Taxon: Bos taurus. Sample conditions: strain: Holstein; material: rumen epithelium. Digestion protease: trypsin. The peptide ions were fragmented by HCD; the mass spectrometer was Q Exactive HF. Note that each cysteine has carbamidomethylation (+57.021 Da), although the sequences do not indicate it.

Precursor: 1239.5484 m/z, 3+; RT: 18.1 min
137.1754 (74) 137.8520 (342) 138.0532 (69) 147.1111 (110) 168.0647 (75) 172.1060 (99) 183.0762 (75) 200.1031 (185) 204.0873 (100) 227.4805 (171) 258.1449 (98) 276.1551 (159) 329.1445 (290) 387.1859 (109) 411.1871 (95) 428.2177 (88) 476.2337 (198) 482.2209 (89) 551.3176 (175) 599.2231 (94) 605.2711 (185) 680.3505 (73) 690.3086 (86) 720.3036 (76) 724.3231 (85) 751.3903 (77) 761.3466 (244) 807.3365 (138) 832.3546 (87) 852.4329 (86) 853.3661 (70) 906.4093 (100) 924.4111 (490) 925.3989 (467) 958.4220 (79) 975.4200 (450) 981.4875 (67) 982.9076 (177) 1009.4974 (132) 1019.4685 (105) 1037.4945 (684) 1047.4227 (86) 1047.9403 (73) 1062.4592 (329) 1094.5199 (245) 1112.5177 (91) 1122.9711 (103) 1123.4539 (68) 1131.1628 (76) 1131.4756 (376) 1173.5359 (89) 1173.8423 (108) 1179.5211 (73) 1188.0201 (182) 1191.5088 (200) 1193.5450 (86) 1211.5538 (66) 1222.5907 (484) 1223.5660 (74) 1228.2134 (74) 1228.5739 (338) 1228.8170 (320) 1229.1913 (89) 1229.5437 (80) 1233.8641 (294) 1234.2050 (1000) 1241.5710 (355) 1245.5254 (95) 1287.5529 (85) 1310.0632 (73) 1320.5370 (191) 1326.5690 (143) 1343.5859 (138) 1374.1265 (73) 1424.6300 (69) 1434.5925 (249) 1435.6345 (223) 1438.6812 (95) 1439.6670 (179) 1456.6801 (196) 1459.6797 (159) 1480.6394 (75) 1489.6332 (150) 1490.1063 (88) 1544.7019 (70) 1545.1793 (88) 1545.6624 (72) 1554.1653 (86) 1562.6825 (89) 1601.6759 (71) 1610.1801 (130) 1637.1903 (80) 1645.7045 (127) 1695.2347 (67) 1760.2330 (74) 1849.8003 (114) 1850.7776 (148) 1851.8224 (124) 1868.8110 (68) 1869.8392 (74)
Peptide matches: {"QAEVANQETKEDLPAENGETKNEESPASDEAEEK": "99%"}
Modifications: none; Formula: C150H238N42O68; Calculated monoisotopic mass: 3715.6457 Da; Precursor mass error: -6.0 ppm; Intensity explained: 45%; Cleavages seen: 20 of 33; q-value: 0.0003; From protein: Non-histone chromosomal protein HMG-14 (HMGN1, P02316); Position in protein: 63-96; Species: Bos taurus; Observed mass: 3715.623 Da; Order not shown by the fragments: Q1-A2, A5-E11, P14-N17, G18-E19, P26-A27, A31-E32
Explained peaks:
* 147.1111 = y1
* 172.1060 = a2
* 183.0762 = b2-NH3
* 200.1031 = b2
* 258.1449 = y2-H2O
* 276.1551 = y2
* 329.1445 = b3
* 387.1859 = y3-H2O
* 411.1871 = b4-NH3
* 428.2177 = b4
* 476.2337 = y4
* 482.2209 = b5-NH3
* 605.2711 = y5
* 720.3036 = y6
* 724.3231 = b7-NH3
* 807.3365 = y7
* 832.3546 = y15²⁺
* 853.3661 = b8-NH3
* 925.3989 = y17²⁺
* 975.4200 = y9
* 1062.4592 = y10
* 1191.5088 = y11
* 1211.5538 = b11-NH3
* 1228.5739 = b11
* 1233.8641 = precursor-NH3³⁺
* 1234.2050 = precursor-NH3³⁺ M+1
* 1320.5370 = y12
* 1326.5690 = b12-NH3
* 1343.5859 = b12
* 1434.5925 = y13
* 1438.6812 = b13-H2O
* 1439.6670 = b13-NH3
* 1456.6801 = b13
* 1544.7019 = y14-H2O
* 1545.6624 = y14-NH3
* 1562.6825 = y14
* 1645.7045 = y15-H2O
* 1849.8003 = y17